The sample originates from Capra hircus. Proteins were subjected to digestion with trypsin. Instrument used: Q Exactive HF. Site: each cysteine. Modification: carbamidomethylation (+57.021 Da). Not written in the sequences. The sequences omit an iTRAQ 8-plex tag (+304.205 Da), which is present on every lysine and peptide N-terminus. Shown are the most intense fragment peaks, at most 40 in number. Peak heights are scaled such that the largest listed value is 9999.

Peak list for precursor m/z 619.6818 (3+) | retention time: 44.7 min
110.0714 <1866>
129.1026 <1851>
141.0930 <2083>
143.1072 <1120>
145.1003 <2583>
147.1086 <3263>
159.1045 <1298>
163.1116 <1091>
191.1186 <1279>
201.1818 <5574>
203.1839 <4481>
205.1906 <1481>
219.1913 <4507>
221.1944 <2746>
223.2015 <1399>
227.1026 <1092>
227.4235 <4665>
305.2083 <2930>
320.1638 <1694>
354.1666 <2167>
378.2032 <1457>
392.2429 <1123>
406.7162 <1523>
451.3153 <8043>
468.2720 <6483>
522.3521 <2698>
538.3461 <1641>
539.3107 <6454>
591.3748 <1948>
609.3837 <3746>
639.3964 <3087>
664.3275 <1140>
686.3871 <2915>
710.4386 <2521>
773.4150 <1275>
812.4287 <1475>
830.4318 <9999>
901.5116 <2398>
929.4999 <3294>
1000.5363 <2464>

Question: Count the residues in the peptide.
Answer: 12 amino acid residues.

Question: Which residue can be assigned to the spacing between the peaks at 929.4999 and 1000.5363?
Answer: The match is alanine (A): gap 71.0364, residue mass 71.0371.

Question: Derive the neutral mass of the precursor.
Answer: Neutral mass = 3 × (m/z − 1.00728) = 1856.024 Da.

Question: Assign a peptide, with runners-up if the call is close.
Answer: YAFSGVAFTSAK
Chance of being right: 99%

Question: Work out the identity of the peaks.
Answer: 451.32 -> y1, 468.27 -> b1, 522.35 -> y2, 539.31 -> b2, 591.37 -> y3-H2O, 609.38 -> y3, 686.39 -> b3, 710.44 -> y4, 773.42 -> b4, 812.43 -> b5-H2O, 830.43 -> b5, 929.50 -> b6, 1000.54 -> b7

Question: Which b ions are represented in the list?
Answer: b1, b2, b3, b4, b5, b6 and b7.

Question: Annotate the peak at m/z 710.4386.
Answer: What appears at m/z 710.4386 is y4, namely the last 4 residues (TSAK), charge 1+.

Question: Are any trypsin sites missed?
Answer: It has none.